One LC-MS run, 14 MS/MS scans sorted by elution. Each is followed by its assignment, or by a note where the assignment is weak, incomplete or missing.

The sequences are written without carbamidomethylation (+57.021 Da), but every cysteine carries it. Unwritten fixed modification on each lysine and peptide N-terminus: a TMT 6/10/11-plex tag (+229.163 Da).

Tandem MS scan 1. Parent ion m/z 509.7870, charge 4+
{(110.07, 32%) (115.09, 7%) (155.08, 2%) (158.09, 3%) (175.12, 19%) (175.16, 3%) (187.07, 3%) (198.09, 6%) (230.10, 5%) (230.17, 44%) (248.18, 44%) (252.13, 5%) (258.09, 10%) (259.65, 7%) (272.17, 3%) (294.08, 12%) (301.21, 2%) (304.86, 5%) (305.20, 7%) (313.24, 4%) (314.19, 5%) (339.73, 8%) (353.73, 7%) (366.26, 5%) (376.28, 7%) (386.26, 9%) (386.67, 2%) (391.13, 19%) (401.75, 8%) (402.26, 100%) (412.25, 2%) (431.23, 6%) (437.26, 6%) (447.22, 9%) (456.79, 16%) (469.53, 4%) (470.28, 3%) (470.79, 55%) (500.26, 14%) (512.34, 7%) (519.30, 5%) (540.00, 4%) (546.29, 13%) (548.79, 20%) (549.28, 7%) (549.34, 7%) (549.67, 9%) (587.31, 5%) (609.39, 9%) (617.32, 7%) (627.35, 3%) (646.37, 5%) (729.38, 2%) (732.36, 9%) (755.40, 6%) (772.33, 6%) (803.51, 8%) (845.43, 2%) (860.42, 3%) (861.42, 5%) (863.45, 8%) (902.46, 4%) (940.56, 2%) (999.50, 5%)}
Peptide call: KTDHPPGPKPCD (99%)
Order not shown by the fragments: K1-D3, P8-K9, C11-D12
Ions assigned: 110.07 = immonium H | 155.08 = int. PG | 230.10 = int. PC-CO | 230.17 = intact tag | 252.13 = int. PPG | 258.09 = int. PC | 294.08 = y(2) | 314.19 = b(4)+++ | 391.13 = y(3) | 402.26 = b(3)++ | 470.79 = b(4)++ | 500.26 = y(7)++ | 512.34 = int. GPK | 519.30 = b(5)++ | 548.79 = y(8)++ | 549.34 = b(9)+++ | 549.67 = b(9)+++ isotope | 609.39 = int. PGPK | 617.32 = y(9)++ | 803.51 = b(3) | 845.43 = y(5) | 902.46 = y(6) | 940.56 = b(4) | 999.50 = y(7)

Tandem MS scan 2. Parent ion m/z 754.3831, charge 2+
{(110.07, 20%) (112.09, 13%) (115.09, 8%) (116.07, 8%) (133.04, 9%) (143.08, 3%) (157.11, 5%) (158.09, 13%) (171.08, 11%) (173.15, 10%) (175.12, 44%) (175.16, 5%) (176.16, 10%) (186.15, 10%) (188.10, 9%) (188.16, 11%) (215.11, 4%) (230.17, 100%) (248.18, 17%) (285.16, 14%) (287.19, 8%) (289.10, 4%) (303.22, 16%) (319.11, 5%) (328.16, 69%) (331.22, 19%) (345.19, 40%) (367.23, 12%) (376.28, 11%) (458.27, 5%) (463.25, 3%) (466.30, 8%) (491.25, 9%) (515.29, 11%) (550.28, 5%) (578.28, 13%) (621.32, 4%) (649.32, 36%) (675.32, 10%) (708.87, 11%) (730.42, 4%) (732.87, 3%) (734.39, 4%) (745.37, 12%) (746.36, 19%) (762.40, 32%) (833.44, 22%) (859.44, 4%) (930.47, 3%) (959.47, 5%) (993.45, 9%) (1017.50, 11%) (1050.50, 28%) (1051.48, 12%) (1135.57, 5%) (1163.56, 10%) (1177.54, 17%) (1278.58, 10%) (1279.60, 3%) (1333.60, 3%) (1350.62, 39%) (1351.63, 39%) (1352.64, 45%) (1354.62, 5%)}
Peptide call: TCSAIACGIP[Oxidation]GR (75%)
Ions assigned: 112.09 = immonium R-NH3 | 133.04 = immonium C(cam) | 143.08 = int. P[Oxidation]G-CO | 157.11 = y(1)-H2O | 158.09 = y(1)-NH3 | 171.08 = int. P[Oxidation]G | 175.12 = y(1) | 215.11 = y(2)-NH3 | 230.17 = intact tag | 289.10 = int. ACG | 303.22 = a(1) | 319.11 = int. CSA | 328.16 = y(3)-NH3 | 331.22 = b(1) | 345.19 = y(3) | 458.27 = y(4) | 463.25 = a(2) | 491.25 = b(2) | 515.29 = y(5) | 550.28 = a(3) | 578.28 = b(3) | 621.32 = a(4) | 649.32 = b(4) | 675.32 = y(6) | 745.37 = precursor-H2O++ | 746.36 = y(7) | 762.40 = b(5) | 833.44 = b(6) | 859.44 = y(8) | 930.47 = y(9) | 993.45 = b(7) | 1017.50 = y(10) | 1050.50 = b(8) | 1135.57 = a(9) | 1163.56 = b(9) | 1177.54 = y(11)

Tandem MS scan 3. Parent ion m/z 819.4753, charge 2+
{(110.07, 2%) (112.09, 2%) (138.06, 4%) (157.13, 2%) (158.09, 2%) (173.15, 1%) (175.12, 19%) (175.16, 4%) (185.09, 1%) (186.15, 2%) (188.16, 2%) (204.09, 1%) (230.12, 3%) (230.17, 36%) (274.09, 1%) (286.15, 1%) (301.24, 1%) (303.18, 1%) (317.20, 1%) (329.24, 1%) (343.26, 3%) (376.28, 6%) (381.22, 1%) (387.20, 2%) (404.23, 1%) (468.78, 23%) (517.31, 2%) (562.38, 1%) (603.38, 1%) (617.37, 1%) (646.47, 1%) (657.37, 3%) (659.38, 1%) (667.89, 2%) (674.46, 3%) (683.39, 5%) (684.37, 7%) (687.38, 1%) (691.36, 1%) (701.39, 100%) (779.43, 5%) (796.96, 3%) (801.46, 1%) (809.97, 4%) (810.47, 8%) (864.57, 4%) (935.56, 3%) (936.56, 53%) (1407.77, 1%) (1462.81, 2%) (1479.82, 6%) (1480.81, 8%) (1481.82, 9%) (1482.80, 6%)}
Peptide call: SKFDPSLTQR selected as M+1 (99%)
Order not shown by the fragments: F3-D4, P5-S6
Ions assigned: 112.09 = immonium R-NH3 | 158.09 = y(1)-NH3 | 175.12 = y(1) | 185.09 = int. PS | 230.12 = int. TQ | 230.17 = intact tag | 286.15 = y(2)-NH3 | 303.18 = y(2) | 317.20 = b(1) | 387.20 = y(3)-NH3 | 404.23 = y(3) | 517.31 = y(4) | 617.37 = b(7)++ | 646.47 = a(2) | 659.38 = b(8)-NH3++ | 667.89 = b(8)++ | 674.46 = b(2) | 683.39 = y(6)-H2O | 684.37 = y(6)-NH3 | 701.39 = y(6) | 809.97 = precursor-H2O++ | 810.47 = precursor-NH3++ | 936.56 = b(4)

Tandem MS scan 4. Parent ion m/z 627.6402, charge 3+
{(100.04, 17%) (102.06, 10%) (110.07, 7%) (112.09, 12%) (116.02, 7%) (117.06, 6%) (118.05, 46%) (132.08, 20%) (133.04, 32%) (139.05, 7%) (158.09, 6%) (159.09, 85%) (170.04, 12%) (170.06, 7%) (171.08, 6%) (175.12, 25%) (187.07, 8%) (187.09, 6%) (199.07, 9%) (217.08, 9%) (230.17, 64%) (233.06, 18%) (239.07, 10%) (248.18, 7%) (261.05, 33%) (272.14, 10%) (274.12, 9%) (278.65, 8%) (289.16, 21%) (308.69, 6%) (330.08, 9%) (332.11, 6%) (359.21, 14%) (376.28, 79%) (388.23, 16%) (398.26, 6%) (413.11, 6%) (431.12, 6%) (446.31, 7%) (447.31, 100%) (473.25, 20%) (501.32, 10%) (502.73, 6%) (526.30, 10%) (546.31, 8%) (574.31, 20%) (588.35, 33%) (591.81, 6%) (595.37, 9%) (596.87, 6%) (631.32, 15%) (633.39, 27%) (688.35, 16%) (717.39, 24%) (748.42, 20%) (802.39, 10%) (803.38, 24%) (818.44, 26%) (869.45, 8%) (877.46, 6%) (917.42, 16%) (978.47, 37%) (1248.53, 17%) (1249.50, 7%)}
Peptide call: ENTGGN[Deamidated]NSEDWAK (65%) or ENTGGNN[Deamidated]SEDWAK (35%)
Same sequence; the site is what is uncertain.
Ions assigned (best match): 102.06 = immonium E | 159.09 = immonium W | 199.07 = int. SE-H2O | 217.08 = int. SE | 230.17 = intact tag | 308.69 = y(3)-NH3++ | 332.11 = int. SED | 359.21 = b(1) | 376.28 = y(1) | 447.31 = y(2) | 473.25 = b(2) | 546.31 = a(3) | 574.31 = b(3) | 631.32 = b(4) | 633.39 = y(3) | 688.35 = b(5) | 748.42 = y(4) | 803.38 = b(6) | 877.46 = y(5) | 917.42 = b(7) | 1248.53 = b(10)

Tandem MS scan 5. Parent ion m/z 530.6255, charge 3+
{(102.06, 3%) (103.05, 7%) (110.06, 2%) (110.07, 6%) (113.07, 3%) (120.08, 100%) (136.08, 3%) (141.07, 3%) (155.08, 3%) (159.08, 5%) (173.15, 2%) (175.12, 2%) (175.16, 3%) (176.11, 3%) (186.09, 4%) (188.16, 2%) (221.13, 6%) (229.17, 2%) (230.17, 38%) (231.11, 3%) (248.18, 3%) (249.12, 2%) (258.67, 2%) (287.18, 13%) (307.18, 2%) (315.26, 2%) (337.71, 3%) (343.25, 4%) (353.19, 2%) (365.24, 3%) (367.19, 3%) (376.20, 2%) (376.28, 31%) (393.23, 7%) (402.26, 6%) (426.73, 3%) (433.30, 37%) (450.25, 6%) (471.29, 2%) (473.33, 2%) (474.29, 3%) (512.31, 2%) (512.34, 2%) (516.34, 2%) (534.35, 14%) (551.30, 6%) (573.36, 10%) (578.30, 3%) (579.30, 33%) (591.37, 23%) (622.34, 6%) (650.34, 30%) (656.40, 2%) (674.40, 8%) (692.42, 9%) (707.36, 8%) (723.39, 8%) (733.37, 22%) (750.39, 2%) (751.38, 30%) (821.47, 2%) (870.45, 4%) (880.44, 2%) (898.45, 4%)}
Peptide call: YGEATFTGTGK (99%)
Order not shown by the fragments: none
Ions assigned: 102.06 = immonium E | 120.08 = immonium F | 136.08 = immonium Y | 141.07 = int. TG-H2O | 159.08 = int. TG | 221.13 = int. TF-CO | 230.17 = intact tag | 231.11 = int. TF-H2O | 249.12 = int. TF | 258.67 = y(3)-H2O++ | 287.18 = y(4)-H2O++ | 337.71 = y(5)-H2O++ | 365.24 = a(1) | 376.28 = y(1) | 393.23 = b(1) | 433.30 = y(2) | 450.25 = b(2) | 516.34 = y(3)-H2O | 534.35 = y(3) | 551.30 = a(3) | 573.36 = y(4)-H2O | 579.30 = b(3) | 591.37 = y(4) | 622.34 = a(4) | 650.34 = b(4) | 674.40 = y(5)-H2O | 692.42 = y(5) | 723.39 = a(5) | 733.37 = b(5)-H2O | 751.38 = b(5) | 821.47 = y(6)-H2O | 870.45 = a(6) | 880.44 = b(6)-H2O | 898.45 = b(6)

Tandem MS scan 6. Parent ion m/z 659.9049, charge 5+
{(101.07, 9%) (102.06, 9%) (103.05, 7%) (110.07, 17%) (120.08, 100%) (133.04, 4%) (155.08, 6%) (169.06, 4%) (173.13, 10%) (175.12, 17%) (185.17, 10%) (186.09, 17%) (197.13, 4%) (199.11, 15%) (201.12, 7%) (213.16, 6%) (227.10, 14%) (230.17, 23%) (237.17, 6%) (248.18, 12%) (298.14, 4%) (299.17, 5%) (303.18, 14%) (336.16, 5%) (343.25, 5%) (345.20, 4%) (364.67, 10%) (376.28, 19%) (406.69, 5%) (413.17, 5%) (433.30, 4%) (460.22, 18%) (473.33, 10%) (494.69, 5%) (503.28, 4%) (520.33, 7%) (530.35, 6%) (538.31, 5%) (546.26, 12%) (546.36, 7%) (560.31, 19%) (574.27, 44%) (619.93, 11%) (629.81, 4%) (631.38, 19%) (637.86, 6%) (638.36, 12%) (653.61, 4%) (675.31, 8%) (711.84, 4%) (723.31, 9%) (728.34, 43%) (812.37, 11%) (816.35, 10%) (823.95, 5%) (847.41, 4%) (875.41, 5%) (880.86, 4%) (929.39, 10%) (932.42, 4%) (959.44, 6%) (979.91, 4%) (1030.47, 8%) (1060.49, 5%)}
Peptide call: DDNPGFGQLVTPEADAM[Oxidation]CTAFHENEQR selected as M+1 (85%)
Order not shown by the fragments: P4-G5, L9-T19, N24-E25
Ions assigned: 101.07 = immonium Q | 102.06 = immonium E | 110.07 = immonium H | 120.08 = immonium F | 133.04 = immonium C(cam) | 155.08 = int. PG | 173.13 = int. VT-CO | 175.12 = y(1) | 185.17 = int. LV-CO | 186.09 = int. GQ | 199.11 = int. TP | 201.12 = int. VT | 213.16 = int. LV | 227.10 = int. PE | 230.17 = intact tag | 298.14 = int. PEA | 299.17 = int. GQL | 303.18 = y(2) | 345.20 = b(1) | 406.69 = y(6)++ | 413.17 = int. PEAD | 460.22 = b(2) | 546.26 = y(4) | 574.27 = b(3) | 675.31 = y(5) | 728.34 = b(5) | 812.37 = y(6) | 875.41 = b(6) | 932.42 = b(7) | 959.44 = y(7) | 1030.47 = y(8) | 1060.49 = b(8)

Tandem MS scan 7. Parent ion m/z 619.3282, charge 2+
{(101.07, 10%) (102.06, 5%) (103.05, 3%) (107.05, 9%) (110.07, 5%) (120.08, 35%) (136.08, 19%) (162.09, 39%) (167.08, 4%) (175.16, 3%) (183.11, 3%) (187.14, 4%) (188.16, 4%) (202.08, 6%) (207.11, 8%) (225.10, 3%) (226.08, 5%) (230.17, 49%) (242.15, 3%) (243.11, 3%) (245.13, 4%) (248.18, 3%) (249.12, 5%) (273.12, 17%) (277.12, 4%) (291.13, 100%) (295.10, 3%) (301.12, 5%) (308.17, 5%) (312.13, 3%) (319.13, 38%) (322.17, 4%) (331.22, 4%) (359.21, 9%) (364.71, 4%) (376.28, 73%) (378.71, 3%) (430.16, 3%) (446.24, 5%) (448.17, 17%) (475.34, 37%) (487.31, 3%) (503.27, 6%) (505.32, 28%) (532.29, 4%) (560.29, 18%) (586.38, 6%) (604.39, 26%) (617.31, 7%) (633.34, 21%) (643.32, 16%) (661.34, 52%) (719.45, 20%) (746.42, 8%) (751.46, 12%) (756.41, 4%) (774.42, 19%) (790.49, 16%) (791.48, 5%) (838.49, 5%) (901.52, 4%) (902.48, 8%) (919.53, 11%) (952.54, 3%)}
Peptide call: not identified

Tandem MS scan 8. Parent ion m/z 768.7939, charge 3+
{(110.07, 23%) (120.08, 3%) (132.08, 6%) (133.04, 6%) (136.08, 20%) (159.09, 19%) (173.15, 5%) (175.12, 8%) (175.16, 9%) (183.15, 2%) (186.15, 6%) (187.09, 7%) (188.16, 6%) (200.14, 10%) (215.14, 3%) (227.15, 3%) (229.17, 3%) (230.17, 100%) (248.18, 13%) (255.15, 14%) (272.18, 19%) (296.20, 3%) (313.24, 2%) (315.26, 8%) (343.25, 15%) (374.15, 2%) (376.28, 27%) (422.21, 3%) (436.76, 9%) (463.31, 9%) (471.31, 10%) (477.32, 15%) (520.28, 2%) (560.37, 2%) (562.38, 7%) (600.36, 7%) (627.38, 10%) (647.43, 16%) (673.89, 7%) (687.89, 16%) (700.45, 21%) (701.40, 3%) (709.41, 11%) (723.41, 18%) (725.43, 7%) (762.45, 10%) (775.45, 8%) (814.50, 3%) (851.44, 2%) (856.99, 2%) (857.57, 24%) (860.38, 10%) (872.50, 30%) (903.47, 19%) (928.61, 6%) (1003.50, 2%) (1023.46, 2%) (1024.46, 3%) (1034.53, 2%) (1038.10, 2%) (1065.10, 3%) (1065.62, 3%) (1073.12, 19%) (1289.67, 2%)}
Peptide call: LQETSDNKAPLGLTK selected as M+2 (99%)
Order not shown by the fragments: S5-D6, N7-K8, P10-L11
Ions assigned: 230.17 = intact tag | 315.26 = a(1) | 343.25 = b(1) | 376.28 = y(1) | 471.31 = b(2) | 477.32 = y(2) | 600.36 = b(3) | 647.43 = y(4) | 687.89 = b(8)++ | 700.45 = y(9)++ | 701.40 = b(4) | 723.41 = b(9)++ | 762.45 = precursor-NH3+++ | 856.99 = b(12)++ | 857.57 = y(6) | 903.47 = b(6) | 928.61 = y(7)

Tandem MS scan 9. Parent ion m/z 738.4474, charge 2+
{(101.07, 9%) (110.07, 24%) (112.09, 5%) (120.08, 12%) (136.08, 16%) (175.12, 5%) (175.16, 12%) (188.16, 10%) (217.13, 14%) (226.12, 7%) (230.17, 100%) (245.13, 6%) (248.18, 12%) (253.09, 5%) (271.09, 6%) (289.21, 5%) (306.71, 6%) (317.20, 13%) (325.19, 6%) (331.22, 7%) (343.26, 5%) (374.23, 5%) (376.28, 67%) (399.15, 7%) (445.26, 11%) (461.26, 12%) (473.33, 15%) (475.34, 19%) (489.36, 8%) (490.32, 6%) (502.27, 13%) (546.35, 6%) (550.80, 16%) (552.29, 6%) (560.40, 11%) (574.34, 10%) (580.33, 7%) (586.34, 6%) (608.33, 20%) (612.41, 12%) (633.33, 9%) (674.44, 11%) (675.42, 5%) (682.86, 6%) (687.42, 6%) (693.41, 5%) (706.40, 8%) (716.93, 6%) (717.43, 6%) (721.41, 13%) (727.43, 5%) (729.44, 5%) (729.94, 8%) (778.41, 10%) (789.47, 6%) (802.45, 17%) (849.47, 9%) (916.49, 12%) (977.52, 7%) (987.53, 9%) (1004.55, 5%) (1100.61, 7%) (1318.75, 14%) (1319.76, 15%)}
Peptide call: SGSLLN[Deamidated]NAIK (98%)
Order not shown by the fragments: none
Ions assigned: 230.17 = intact tag | 289.21 = a(1) | 317.20 = b(1) | 374.23 = b(2) | 376.28 = y(1) | 461.26 = b(3) | 489.36 = y(2) | 546.35 = a(4) | 560.40 = y(3) | 574.34 = b(4) | 674.44 = y(4) | 687.42 = b(5) | 729.44 = precursor-H2O++ | 729.94 = precursor-NH3++ | 789.47 = y(5) | 802.45 = b(6) | 916.49 = b(7) | 987.53 = b(8) | 1100.61 = b(9)

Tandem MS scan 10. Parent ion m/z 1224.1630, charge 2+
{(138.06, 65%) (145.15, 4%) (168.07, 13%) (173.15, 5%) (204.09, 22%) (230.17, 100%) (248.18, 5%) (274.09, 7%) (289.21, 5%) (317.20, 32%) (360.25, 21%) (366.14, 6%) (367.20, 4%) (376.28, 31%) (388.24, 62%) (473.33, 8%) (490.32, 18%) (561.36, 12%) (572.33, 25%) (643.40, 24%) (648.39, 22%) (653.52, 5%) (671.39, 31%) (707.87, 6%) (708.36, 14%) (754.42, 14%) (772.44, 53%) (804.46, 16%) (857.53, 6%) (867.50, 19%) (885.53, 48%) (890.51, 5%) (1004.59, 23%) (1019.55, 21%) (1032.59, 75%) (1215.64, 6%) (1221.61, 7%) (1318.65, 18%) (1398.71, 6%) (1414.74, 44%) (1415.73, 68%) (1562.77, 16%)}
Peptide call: SAPSVTLFPPSN[Deamidated]EELSANK (98%)
Order not shown by the fragments: P3-S4, S11-N12, E14-L15
Ions assigned: 230.17 = intact tag | 289.21 = a(1) | 317.20 = b(1) | 360.25 = a(2) | 376.28 = y(1) | 388.24 = b(2) | 490.32 = y(2) | 561.36 = y(3) | 572.33 = b(4) | 643.40 = a(5) | 648.39 = y(4) | 671.39 = b(5) | 708.36 = y(11)++ | 754.42 = b(6)-H2O | 772.44 = b(6) | 857.53 = a(7) | 867.50 = b(7)-H2O | 885.53 = b(7) | 890.51 = y(6) | 1019.55 = y(7) | 1032.59 = b(8) | 1215.64 = precursor-NH3++ | 1221.61 = y(9) | 1318.65 = y(10) | 1398.71 = y(11)-NH3 | 1415.73 = y(11) | 1562.77 = y(12)

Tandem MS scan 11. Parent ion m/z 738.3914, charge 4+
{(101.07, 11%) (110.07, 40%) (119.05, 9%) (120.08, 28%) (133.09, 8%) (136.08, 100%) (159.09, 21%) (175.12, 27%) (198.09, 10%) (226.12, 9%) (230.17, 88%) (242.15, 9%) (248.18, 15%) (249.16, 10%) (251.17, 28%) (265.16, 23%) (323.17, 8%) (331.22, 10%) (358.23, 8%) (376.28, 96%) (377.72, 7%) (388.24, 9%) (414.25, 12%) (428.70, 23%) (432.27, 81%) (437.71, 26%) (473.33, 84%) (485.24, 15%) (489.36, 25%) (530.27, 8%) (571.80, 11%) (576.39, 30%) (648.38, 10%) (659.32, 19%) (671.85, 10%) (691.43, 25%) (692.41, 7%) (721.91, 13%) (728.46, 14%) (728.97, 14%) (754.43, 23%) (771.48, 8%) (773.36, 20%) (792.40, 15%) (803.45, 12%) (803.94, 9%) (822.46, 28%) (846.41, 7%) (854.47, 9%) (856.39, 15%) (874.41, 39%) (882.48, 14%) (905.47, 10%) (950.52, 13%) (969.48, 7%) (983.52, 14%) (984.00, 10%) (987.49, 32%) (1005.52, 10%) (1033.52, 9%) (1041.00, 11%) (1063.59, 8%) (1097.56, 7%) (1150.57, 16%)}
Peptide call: TTPPQLDSDGTYFVYSKLSVDR selected as M+3 (90%)
Order not shown by the fragments: P3-Q5, S8-D9, G10-T11, V14-D21
Ions assigned: 101.07 = immonium Q | 120.08 = immonium F | 136.08 = immonium Y | 175.12 = y(1) | 230.17 = intact tag | 323.17 = int. PPQ | 331.22 = b(1) | 414.25 = b(2)-H2O | 432.27 = b(2) | 648.38 = y(9)++ | 721.91 = y(10)++ | 754.43 = b(5) | 803.45 = y(11)++ | 882.48 = y(13)++ | 983.52 = y(15)++ | 1041.00 = y(16)++ | 1097.56 = y(17)++

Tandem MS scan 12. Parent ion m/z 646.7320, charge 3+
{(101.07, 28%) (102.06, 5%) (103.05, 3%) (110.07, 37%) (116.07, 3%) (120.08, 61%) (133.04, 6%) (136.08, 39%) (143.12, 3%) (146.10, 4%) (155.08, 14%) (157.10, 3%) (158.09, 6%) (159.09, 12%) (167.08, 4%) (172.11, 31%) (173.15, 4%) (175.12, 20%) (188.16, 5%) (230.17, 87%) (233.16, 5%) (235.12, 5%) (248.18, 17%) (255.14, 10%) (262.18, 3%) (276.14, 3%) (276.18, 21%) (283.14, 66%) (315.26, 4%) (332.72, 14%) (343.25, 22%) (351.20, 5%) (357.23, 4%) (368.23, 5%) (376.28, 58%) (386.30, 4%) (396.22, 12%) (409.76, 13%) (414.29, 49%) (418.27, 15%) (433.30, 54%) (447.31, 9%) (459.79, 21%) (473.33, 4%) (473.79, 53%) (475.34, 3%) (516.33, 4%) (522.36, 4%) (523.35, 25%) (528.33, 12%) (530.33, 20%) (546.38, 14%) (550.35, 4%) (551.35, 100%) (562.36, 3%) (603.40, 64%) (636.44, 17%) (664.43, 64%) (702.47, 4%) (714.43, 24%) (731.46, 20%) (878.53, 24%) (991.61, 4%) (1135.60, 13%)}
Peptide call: LAHLPGQLFQGLGK selected as M+1 (99%)
Order not shown by the fragments: P5-G6
Ions assigned: 101.07 = immonium Q | 110.07 = immonium H | 120.08 = immonium F | 155.08 = int. PG | 230.17 = intact tag | 276.14 = int. FQ | 276.18 = b(3)++ | 283.14 = int. PGQ | 315.26 = a(1) | 332.72 = b(4)++ | 343.25 = b(1) | 376.28 = y(1) | 386.30 = a(2) | 396.22 = int. LPGQ | 409.76 = b(6)++ | 414.29 = b(2) | 433.30 = y(2) | 473.79 = b(7)++ | 523.35 = a(3) | 530.33 = b(8)++ | 546.38 = y(3) | 551.35 = b(3) | 603.40 = y(4) | 636.44 = a(4) | 664.43 = b(4) | 714.43 = y(5)-NH3 | 731.46 = y(5) | 878.53 = y(6) | 991.61 = y(7)

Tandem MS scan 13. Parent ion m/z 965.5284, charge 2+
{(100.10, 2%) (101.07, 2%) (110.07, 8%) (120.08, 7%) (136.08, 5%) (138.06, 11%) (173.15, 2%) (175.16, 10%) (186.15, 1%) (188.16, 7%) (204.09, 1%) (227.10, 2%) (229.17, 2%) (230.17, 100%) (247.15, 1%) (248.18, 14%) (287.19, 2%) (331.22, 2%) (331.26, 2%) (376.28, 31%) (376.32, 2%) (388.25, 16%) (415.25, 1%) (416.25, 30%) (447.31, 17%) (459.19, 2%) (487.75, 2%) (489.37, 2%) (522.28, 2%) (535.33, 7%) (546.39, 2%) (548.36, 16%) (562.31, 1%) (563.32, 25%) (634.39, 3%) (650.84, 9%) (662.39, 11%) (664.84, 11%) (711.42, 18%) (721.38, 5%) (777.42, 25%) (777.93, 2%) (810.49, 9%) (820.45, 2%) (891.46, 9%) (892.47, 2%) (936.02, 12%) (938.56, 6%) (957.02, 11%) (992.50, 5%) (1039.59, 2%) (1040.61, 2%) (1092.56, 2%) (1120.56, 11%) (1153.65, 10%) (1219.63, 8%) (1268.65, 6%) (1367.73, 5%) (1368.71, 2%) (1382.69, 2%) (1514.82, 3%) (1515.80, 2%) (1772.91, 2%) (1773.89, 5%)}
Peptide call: WFVDNTQVYTAK (99%)
Order not shown by the fragments: none
Ions assigned: 101.07 = immonium Q | 120.08 = immonium F | 136.08 = immonium Y | 230.17 = intact tag | 376.28 = y(1) | 388.25 = a(1) | 416.25 = b(1) | 447.31 = y(2) | 459.19 = int. DNTQ | 535.33 = a(2) | 548.36 = y(3) | 563.32 = b(2) | 634.39 = a(3) | 662.39 = b(3) | 711.42 = y(4) | 777.42 = b(4) | 810.49 = y(5) | 891.46 = b(5) | 938.56 = y(6) | 957.02 = precursor-NH3++ | 992.50 = b(6) | 1039.59 = y(7) | 1040.61 = y(7) isotope | 1120.56 = b(7) | 1153.65 = y(8) | 1219.63 = b(8) | 1268.65 = y(9) | 1367.73 = y(10) | 1382.69 = b(9) | 1514.82 = y(11)

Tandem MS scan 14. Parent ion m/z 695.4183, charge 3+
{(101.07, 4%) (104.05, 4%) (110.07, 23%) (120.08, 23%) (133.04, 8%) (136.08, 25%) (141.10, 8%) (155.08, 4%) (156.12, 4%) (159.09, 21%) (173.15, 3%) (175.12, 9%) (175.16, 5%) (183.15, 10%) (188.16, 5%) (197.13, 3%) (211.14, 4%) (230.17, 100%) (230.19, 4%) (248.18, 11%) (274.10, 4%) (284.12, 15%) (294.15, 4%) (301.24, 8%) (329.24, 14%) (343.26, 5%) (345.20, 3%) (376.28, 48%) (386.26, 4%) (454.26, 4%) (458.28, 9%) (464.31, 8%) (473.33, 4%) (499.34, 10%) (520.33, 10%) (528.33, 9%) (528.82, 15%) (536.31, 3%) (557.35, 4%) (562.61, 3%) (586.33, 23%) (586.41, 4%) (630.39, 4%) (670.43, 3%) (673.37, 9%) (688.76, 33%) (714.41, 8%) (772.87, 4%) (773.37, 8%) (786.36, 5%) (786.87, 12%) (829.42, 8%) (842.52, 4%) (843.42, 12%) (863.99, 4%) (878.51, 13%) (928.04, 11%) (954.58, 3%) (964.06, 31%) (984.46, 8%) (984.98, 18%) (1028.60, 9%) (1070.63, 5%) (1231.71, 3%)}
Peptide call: VGLMAIVDEATKK, carrying a sodium ion in place of a proton (+21.982 Da) at an undetermined site (90%)
Ions assigned: 104.05 = immonium M | 230.17 = intact tag | 301.24 = a(1) | 329.24 = b(1) | 376.28 = y(1) | 386.26 = b(2) | 499.34 = b(3) | 528.82 = y(5)++ | 586.33 = y(6)++ | 630.39 = b(4) | 878.51 = y(12)++ | 1028.60 = b(8)

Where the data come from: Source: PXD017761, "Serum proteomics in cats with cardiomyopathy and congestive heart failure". The sample under study is from Felis catus. The study looks for serum protein biomarkers of feline primary cardiomyopathy with congestive heart failure. Serum from cats with cardiomyopathy and congestive heart failure, cats with asymptomatic cardiomyopathy and healthy cats was compared by TMT-based quantitative proteomics. Each run is a TMT sixplex pool of five samples plus a pooled internal standard. Experimental condition: material: serum. The proteins were cleaved with trypsin. The data come from Q Exactive.